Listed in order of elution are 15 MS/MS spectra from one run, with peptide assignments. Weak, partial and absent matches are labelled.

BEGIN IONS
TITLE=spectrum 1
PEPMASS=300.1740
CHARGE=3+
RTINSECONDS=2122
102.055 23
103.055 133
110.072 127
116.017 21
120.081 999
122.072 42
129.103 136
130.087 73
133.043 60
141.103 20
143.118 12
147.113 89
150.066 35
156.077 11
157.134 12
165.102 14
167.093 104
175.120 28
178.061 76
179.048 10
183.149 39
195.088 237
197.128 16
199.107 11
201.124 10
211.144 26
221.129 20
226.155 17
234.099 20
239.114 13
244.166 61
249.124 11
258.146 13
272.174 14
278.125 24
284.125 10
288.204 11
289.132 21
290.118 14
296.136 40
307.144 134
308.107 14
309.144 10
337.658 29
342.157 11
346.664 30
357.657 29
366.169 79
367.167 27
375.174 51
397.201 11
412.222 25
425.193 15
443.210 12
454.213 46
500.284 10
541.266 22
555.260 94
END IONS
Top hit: KPDAELPK with an M+1 precursor
Match probability: 70%
Neutral mass: 897.500 Da (M+1 peak)
Matched peaks: 102.055 [imm. E], 129.103 [y1-H2O], 130.087 [y1-NH3], 147.113 [y1], 226.155 [b2], 244.166 [y2], 412.222 [b4], 541.266 [b5]

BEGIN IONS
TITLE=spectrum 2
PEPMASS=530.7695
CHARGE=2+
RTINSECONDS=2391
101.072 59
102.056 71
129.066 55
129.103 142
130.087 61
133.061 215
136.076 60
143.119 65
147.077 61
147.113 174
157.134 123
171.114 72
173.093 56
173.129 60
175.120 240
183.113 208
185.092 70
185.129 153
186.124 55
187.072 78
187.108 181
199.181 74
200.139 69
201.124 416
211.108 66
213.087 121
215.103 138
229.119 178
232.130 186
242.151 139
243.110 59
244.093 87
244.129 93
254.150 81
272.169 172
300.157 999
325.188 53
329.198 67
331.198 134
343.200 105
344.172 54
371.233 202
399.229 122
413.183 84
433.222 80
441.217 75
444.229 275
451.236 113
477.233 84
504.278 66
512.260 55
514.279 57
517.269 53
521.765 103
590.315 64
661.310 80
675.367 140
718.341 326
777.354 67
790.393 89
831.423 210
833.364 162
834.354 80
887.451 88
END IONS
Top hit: EVLGSENPSK with an M+1 precursor
Match probability: 99%
Monoisotopic mass: 1058.5244 Da; Explained intensity: 24%; Taxon: Gallus gallus; Neutral mass: 1059.524 Da (M+1 peak)
Matched peaks: 102.056 [a1], 129.103 [y1-H2O], 130.087 [y1-NH3], 147.113 [y1], 201.124 [a2], 211.108 [b2-H2O], 229.119 [b2], 331.198 [y3], 399.229 [b4], 661.310 [y6], 718.341 [y7], 831.423 [y8]

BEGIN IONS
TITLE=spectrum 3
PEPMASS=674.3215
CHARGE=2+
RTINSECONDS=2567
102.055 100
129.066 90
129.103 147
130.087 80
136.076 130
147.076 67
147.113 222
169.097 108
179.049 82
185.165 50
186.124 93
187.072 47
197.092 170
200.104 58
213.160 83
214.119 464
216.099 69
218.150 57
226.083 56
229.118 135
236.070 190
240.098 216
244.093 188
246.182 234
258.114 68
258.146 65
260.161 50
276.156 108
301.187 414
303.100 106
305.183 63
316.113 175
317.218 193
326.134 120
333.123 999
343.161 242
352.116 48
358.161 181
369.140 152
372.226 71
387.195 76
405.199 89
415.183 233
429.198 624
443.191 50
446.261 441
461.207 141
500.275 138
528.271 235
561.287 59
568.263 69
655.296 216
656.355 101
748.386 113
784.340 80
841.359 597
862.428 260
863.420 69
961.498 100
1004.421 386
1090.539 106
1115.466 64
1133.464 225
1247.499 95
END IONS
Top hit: EQEVNSENLSAK
Match probability: 90%
Monoisotopic mass: 1346.6314 Da; Explained intensity: 15%; Taxon: Gallus gallus; Neutral mass: 1346.628 Da
Matched peaks: 102.055 [a1], 129.103 [y1-H2O], 130.087 [y1-NH3], 147.113 [y1], 218.150 [y2], 240.098 [b2-H2O], 305.183 [y3], 369.140 [b3-H2O], 748.386 [y7], 862.428 [y8], 961.498 [y9], 1090.539 [y10]

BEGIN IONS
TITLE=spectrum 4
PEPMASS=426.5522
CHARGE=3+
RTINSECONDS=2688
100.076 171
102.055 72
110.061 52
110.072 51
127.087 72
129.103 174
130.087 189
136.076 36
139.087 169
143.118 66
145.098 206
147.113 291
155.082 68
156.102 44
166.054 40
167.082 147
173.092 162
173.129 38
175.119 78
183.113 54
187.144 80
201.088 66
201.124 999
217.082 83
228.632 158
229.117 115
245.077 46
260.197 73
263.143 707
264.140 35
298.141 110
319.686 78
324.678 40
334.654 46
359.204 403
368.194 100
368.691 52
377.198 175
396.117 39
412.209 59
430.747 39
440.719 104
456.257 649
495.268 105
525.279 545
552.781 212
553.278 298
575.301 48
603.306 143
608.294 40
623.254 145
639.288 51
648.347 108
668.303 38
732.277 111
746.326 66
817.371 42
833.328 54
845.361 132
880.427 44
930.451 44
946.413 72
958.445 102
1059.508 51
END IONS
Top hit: ATDETDRDIIK with an M+1 precursor
Match probability: 99%
Monoisotopic mass: 1275.6307 Da; Explained intensity: 24%; Taxon: Gallus gallus; Neutral mass: 1276.635 Da (M+1 peak)
Matched peaks: 102.055 [imm. E], 129.103 [y1-H2O], 130.087 [y1-NH3], 145.098 [a2], 147.113 [y1], 155.082 [b2-H2O], 173.092 [b2], 187.144 [y3++], 260.197 [y2], 430.747 [y7++], 495.268 [y8++], 552.781 [y9++], 553.278 [y9++ 13C], 603.306 [y10++]

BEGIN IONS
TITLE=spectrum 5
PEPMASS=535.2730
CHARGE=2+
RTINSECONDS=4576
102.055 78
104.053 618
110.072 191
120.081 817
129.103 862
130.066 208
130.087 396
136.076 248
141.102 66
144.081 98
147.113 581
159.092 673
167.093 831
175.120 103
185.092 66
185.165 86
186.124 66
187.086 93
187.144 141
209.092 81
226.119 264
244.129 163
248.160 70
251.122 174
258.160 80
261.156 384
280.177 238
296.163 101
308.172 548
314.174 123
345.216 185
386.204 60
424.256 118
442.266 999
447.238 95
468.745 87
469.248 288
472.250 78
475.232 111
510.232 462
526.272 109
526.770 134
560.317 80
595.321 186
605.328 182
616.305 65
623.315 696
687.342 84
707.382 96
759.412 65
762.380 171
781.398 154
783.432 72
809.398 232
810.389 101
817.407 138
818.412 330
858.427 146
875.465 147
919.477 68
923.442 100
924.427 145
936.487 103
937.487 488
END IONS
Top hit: H(cam)LSDIWNK
Match probability: 85%
Monoisotopic mass: 1068.5352 Da; Explained intensity: 50%; Taxon: Gallus gallus; Neutral mass: 1068.531 Da
Matched peaks: 110.072 [imm. H], 129.103 [y1-H2O], 130.087 [y1-NH3], 147.113 [y1], 159.092 [imm. W], 167.093 [a1], 244.129 [y2-NH3], 261.156 [y2], 280.177 [a2], 308.172 [b2], 447.238 [y3], 510.232 [b4], 526.272 [p-H2O++], 526.770 [p-NH3++], 560.317 [y4], 595.321 [a5], 623.315 [b5], 762.380 [y6], 781.398 [a6], 809.398 [b6], 858.427 [y7-NH3], 875.465 [y7], 923.442 [b7]

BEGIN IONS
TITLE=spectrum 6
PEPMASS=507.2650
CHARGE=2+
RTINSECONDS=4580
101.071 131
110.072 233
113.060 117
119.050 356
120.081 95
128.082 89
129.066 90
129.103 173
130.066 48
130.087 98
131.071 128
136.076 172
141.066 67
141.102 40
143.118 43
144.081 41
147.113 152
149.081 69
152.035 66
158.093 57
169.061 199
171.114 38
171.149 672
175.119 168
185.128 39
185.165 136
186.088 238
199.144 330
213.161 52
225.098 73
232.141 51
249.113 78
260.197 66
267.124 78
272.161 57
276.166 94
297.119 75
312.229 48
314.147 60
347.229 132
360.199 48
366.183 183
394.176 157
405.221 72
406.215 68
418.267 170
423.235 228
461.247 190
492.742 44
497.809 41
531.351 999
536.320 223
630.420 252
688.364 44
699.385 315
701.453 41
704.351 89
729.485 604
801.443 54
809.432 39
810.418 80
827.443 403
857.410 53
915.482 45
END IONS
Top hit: GQQYLFTR with an M+1 precursor
Match probability: 99%
Monoisotopic mass: 1011.5138 Da; Explained intensity: 28%; Taxon: Gallus gallus; Neutral mass: 1012.515 Da (M+1 peak)
Matched peaks: 101.071 [imm. Q], 120.081 [imm. F], 136.076 [imm. Y], 158.093 [a2], 169.061 [b2-NH3], 175.119 [y1], 186.088 [b2], 276.166 [y2], 297.119 [b3-NH3], 314.147 [b3], 405.221 [y3-H2O], 423.235 [y3], 536.320 [y4], 699.385 [y5], 809.432 [y6-H2O], 810.418 [y6-NH3], 827.443 [y6]

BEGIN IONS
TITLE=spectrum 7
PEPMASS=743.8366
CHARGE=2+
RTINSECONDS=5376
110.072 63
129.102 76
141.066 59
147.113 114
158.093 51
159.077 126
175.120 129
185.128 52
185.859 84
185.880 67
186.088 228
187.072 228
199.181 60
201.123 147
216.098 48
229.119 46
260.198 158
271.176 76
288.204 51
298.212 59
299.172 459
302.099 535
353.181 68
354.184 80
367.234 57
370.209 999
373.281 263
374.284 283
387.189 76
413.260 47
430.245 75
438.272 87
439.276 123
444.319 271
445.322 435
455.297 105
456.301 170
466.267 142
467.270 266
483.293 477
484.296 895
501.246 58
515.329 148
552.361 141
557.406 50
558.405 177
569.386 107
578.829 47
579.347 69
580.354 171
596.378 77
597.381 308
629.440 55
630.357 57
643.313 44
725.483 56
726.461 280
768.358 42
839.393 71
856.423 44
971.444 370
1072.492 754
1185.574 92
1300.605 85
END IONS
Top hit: GEDLTDD(-h2o)EDGGIIR
Match probability: 65%
Other contenders: GEDLTDDE(-h2o)DGGIIR - 20%
Neutral mass: 1485.659 Da
Matched peaks for the leading candidate: 158.093 [y1-NH3], 159.077 [a2], 175.120 [y1], 187.072 [b2], 271.176 [y2-NH3], 288.204 [y2], 302.099 [b3], 515.329 [y5], 630.357 [y6], 839.393 [y8-NH3], 856.423 [y8], 971.444 [y9], 1072.492 [y10], 1185.574 [y11], 1300.605 [y12]

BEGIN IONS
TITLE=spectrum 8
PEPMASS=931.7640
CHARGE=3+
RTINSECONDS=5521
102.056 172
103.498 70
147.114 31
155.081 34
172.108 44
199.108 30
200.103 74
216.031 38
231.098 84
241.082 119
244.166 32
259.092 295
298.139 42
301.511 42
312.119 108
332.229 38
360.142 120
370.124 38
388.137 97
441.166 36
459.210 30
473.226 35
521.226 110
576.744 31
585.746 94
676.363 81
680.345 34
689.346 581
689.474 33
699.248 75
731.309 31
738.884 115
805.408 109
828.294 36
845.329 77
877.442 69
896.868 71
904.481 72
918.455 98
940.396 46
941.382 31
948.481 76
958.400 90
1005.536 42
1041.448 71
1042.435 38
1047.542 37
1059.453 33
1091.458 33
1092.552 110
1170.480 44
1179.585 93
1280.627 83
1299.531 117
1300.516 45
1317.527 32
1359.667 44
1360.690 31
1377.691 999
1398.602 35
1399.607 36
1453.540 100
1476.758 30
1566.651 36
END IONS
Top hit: QAEEEEELTEEVPTSSTVENTEK(cam)K
Match probability: 90%
Monoisotopic mass: 2792.2723 Da; Explained intensity: 82%; Taxon: Gallus gallus; Neutral mass: 2792.270 Da
Matched peaks: 102.056 [imm. E], 147.114 [y1], 172.108 [a2], 199.108 [int. PT], 200.103 [b2], 231.098 [int. TE], 241.082 [int. EE-H2O], 259.092 [int. EE], 312.119 [b3-NH3], 332.229 [y2], 360.142 [int. TEE], 370.124 [int. EEE-H2O], 388.137 [int. EEE], 441.166 [b4-NH3], 459.210 [int. TEEV], 473.226 [int. EELT], 676.363 [y5], 680.345 [y12-H2O++], 689.346 [y12++], 699.248 [b6-NH3], 738.884 [y13++], 805.408 [y6], 828.294 [b7-NH3], 845.329 [b7], 904.481 [y7], 918.455 [y16++], 940.396 [b8-H2O], 941.382 [b8-NH3], 958.400 [b8], 1005.536 [y8], 1041.448 [b9-H2O], 1042.435 [b9-NH3], 1059.453 [b9], 1092.552 [y9], 1170.480 [b10-H2O], 1179.585 [y10], 1280.627 [y11], 1299.531 [b11-H2O], 1300.516 [b11-NH3], 1317.527 [b11], 1359.667 [y12-H2O], 1377.691 [y12], 1398.602 [b12-H2O], 1399.607 [b12-H2O 13C], 1476.758 [y13]

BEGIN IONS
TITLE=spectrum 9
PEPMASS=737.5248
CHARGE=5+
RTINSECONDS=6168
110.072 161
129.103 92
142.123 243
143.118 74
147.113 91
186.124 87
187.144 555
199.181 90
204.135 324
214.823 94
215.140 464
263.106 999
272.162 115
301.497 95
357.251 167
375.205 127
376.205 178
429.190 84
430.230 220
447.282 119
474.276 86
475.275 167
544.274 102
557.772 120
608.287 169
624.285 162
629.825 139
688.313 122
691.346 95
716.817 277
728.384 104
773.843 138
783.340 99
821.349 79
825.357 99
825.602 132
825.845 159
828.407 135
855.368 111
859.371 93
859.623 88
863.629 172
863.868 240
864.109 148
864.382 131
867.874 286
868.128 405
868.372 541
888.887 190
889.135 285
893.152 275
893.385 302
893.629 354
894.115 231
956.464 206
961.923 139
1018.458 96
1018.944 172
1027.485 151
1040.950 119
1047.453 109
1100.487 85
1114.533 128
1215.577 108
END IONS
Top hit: ITGLSDGDHGFHVHEFGDNTNGC(cam)TSAGAHFNPEGK with an M+1 precursor
Match probability: 90%
Other contenders: ITGLSDGDHGFHVHEFGDN(deam)TNGC(cam)TSAGAHFNPEGK - 5%
Monoisotopic mass: 3681.5927 Da; Explained intensity: 35%; Taxon: Gallus gallus; Neutral mass: 3682.588 Da (M+1 peak)
Matched peaks for the leading candidate: 110.072 [imm. H], 129.103 [y1-H2O], 147.113 [y1], 186.124 [y2-H2O], 187.144 [a2], 204.135 [y2], 215.140 [b2], 272.162 [b3], 430.230 [y4], 544.274 [y5], 557.772 [y11++], 608.287 [y12++], 688.313 [y13++], 691.346 [y6], 716.817 [y14++], 773.843 [y15++], 828.407 [y7], 956.464 [y9], 1018.458 [b19++], 1027.485 [y10], 1040.950 [y20++], 1100.487 [b11], 1114.533 [y11], 1215.577 [y12]

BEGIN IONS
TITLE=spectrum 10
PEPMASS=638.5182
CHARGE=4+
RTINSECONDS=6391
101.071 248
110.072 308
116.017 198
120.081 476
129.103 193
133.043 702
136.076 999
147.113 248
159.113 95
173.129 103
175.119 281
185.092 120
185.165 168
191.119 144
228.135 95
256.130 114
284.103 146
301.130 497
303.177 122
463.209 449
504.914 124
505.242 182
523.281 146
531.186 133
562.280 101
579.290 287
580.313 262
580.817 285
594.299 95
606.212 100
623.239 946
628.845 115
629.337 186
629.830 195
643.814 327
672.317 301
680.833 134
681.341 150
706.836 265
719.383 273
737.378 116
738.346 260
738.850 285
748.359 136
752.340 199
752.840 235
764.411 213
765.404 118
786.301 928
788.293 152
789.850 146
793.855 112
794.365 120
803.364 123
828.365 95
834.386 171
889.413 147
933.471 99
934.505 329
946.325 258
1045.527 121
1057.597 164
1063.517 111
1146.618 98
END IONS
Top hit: YHDDFRPLLEGC(cam)TC(cam)YC(cam)C(cam)QR with an M+1 precursor
Match probability: 99%
Monoisotopic mass: 2549.0345 Da; Explained intensity: 53%; Taxon: Gallus gallus; Neutral mass: 2550.044 Da (M+1 peak)
Matched peaks: 101.071 [imm. Q], 110.072 [imm. H], 120.081 [imm. F], 133.043 [imm. C(cam)], 136.076 [imm. Y], 175.119 [y1], 301.130 [b2], 303.177 [y2], 463.209 [y3], 531.186 [b4], 579.290 [b9++], 606.212 [y4-NH3], 623.239 [y4], 643.814 [b10++], 672.317 [b11++], 752.340 [b12++], 752.840 [b12++ 13C], 786.301 [y5], 793.855 [b13-H2O++], 946.325 [y6]

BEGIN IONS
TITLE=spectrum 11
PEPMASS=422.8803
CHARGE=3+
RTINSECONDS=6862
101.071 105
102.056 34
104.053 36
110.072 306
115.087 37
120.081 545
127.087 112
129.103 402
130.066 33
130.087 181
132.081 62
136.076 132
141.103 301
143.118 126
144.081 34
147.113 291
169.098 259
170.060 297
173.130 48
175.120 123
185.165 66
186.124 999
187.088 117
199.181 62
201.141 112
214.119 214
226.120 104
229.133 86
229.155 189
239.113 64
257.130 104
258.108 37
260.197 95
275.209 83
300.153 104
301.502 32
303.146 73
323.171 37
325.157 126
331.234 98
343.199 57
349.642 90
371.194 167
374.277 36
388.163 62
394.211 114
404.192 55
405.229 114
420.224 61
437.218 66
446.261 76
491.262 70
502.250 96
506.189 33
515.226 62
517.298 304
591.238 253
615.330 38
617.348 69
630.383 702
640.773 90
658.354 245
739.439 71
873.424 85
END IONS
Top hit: APPQPPFQTHF
Match probability: 75%
Neutral mass: 1265.619 Da
Matched peaks: 101.071 [imm. Q], 110.072 [imm. H], 120.081 [imm. F], 141.103 [a2], 169.098 [b2], 303.146 [y2], 323.171 [int. PPQ], 394.211 [b4], 404.192 [y3], 420.224 [int. PPQP], 437.218 [y7++], 491.262 [b5], 515.226 [y4-NH3], 873.424 [y7]

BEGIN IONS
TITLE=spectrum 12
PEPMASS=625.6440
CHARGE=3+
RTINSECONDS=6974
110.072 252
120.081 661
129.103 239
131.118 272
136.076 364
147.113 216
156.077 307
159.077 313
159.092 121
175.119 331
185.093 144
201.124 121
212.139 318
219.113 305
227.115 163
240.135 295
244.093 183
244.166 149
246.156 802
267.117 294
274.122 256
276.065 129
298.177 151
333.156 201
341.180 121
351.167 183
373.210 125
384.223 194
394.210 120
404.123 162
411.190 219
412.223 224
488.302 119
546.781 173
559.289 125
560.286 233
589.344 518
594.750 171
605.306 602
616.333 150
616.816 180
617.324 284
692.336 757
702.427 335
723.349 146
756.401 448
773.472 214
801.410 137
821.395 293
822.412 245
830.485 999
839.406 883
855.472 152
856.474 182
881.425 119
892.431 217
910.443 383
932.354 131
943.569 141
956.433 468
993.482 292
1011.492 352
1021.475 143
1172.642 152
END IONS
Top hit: IC(cam)DQWDNLGALTQK(cam)R
Match probability: 75%
Neutral mass: 1873.910 Da
Matched peaks: 159.092 [imm. W], 175.119 [y1], 274.122 [b2], 404.123 [int. C(cam)DQ], 488.302 [y3], 589.344 [y4], 702.427 [y5], 773.472 [y6], 801.410 [y13++], 830.485 [y7], 881.425 [y14++], 932.354 [b7], 943.569 [y8], 1172.642 [y10]

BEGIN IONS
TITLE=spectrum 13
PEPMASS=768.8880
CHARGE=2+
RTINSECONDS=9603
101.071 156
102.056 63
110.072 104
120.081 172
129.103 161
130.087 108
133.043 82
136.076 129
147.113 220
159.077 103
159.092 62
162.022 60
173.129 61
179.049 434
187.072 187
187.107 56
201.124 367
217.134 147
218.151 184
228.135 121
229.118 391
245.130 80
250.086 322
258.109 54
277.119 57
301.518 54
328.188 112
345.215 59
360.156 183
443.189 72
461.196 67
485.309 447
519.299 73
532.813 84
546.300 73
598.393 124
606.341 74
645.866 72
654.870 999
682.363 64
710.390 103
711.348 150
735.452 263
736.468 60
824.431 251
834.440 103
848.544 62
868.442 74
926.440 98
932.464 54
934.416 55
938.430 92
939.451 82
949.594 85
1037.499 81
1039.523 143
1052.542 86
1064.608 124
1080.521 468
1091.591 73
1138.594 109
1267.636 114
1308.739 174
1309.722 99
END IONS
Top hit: LDVQPDWYC(cam)LVK with an M+1 precursor
Match probability: 90%
Monoisotopic mass: 1534.7490 Da; Explained intensity: 26%; Taxon: Gallus gallus; Neutral mass: 1535.761 Da (M+1 peak)
Matched peaks: 101.071 [imm. Q], 129.103 [y1-H2O], 130.087 [y1-NH3], 133.043 [imm. C(cam)], 136.076 [imm. Y], 147.113 [y1], 159.092 [imm. W], 201.124 [a2], 229.118 [b2], 328.188 [b3], 519.299 [y4], 682.363 [y5], 868.442 [y6], 1080.521 [y8]

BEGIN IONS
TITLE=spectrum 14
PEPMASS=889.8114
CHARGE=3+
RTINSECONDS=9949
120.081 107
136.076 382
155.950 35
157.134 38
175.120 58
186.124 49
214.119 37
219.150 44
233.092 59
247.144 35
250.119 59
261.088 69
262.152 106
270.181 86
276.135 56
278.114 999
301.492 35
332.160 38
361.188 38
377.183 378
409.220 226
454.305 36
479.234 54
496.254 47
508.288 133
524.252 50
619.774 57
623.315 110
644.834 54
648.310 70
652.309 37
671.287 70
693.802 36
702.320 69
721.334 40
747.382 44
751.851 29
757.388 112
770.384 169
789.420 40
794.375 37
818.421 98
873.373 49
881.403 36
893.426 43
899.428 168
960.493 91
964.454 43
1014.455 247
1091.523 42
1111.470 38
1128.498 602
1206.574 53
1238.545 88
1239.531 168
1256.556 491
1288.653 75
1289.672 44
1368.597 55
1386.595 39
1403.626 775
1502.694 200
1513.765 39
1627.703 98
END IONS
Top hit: unassigned
Neutral mass: 2666.412 Da

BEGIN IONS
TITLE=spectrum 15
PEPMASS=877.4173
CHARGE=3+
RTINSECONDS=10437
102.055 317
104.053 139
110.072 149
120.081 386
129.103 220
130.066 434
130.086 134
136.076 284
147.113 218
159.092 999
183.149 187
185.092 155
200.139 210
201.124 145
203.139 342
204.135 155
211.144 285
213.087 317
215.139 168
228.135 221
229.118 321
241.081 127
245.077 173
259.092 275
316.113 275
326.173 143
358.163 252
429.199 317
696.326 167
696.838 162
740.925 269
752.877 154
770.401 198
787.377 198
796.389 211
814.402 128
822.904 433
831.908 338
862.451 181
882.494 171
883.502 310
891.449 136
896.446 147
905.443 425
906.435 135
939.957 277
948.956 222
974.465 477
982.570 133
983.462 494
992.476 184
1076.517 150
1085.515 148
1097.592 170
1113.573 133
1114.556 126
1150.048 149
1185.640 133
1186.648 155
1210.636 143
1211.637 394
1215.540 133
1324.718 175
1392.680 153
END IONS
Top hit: ETSSALTHAGAHLDLSAFSSWEELA
Match probability: 90%
Monoisotopic mass: 2629.2296 Da; Explained intensity: 46%; Neutral mass: 2629.230 Da; Termini: one end was not made by the enzyme
Matched peaks: 102.055 [a1], 110.072 [imm. H], 120.081 [imm. F], 159.092 [imm. W], 201.124 [int. LS], 203.139 [y2], 213.087 [b2-H2O], 215.139 [int. LT], 229.118 [int. LD], 241.081 [int. EE-H2O], 259.092 [int. EE], 696.326 [b14++], 752.877 [b15++], 787.377 [b16-H2O++], 796.389 [b16++], 822.904 [b17-H2O++], 831.908 [b17++], 905.443 [b18++], 939.957 [b19-H2O++], 948.956 [b19++], 983.462 [b20-H2O++], 992.476 [b20++], 1076.517 [b21-H2O++], 1085.515 [b21++]

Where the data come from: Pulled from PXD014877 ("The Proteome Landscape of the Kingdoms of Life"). Recorded for this sample: organism: Gallus gallus; fraction: high-pH fraction 7. The peptides come from proteins digested with trypsin. MS2 spectra: HCD, acquired on Q Exactive.